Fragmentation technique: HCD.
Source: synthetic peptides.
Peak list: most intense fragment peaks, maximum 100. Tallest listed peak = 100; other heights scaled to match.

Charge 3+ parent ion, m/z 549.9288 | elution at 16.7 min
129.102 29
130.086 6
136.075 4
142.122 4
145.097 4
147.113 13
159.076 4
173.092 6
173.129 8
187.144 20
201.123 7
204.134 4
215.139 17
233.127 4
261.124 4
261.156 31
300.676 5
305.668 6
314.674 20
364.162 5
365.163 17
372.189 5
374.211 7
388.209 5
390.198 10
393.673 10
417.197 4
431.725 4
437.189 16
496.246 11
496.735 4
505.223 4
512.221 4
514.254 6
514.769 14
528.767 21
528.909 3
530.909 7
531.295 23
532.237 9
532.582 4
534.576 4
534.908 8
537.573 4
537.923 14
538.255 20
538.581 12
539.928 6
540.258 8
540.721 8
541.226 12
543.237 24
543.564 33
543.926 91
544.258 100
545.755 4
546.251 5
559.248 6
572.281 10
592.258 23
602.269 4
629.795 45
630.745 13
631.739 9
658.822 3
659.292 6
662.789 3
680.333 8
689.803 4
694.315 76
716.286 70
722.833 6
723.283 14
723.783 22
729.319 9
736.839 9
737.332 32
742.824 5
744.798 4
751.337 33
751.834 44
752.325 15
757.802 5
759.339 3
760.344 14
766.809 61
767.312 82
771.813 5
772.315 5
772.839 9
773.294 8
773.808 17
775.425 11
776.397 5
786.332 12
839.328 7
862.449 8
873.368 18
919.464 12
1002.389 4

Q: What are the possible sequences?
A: {"LRSSSPFSGHSDENK": 0.99}

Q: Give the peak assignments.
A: {"129.102": "y1-H2O", "130.086": "y1-NH3", "147.113": "y1", "261.156": "y2", "305.668": "b6-H2O^2", "314.674": "b6^2", "365.163": "y6^2", "372.189": "y3-H2O", "388.209": "b7^2", "390.198": "y3", "393.673": "y7^2", "431.725": "b8^2", "437.189": "y8^2", "505.223": "y4", "528.767": "b10^2", "531.295": "b5", "543.926": "parent-H2O^3", "544.258": "parent-NH3^3", "559.248": "y10^2", "572.281": "b11^2", "592.258": "y5", "629.795": "b12^2", "689.803": "y13^2", "694.315": "b13^2", "729.319": "y6", "742.824": "b14-NH3^2", "751.337": "b14^2", "751.834": "b14^2 13C", "759.339": "y14-NH3^2", "786.332": "y7", "862.449": "b8", "873.368": "y8", "919.464": "b9"}

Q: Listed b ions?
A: b5, b6, b7, b8, b9, b10, b11, b12, b13 and b14.